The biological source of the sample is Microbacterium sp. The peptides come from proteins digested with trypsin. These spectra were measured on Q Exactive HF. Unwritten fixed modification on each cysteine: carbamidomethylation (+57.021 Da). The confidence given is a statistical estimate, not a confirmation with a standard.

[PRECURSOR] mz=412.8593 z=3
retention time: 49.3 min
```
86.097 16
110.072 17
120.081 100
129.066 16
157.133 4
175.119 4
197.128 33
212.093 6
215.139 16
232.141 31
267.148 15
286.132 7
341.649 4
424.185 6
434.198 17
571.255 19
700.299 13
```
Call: EIFFEHSDGR 0.99
Modifications: none
Chemical formula: C55H77N15O18
Monoisotopic mass: 1235.5571 Da
Matched intensity: 77%
Bond coverage: 6 of 9
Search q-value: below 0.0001
Precursor neutral mass: 1235.556 Da
Order not shown by the fragments: E1-F3, S7-D8
Interpreted peaks: {"86.097": "immonium L/I", "110.072": "immonium H", "120.081": "immonium F", "175.119": "y1", "215.139": "a2", "232.141": "y2", "286.132": "y5++", "341.649": "y6-H2O++", "424.185": "y7++", "434.198": "y4", "571.255": "y5", "700.299": "y6"}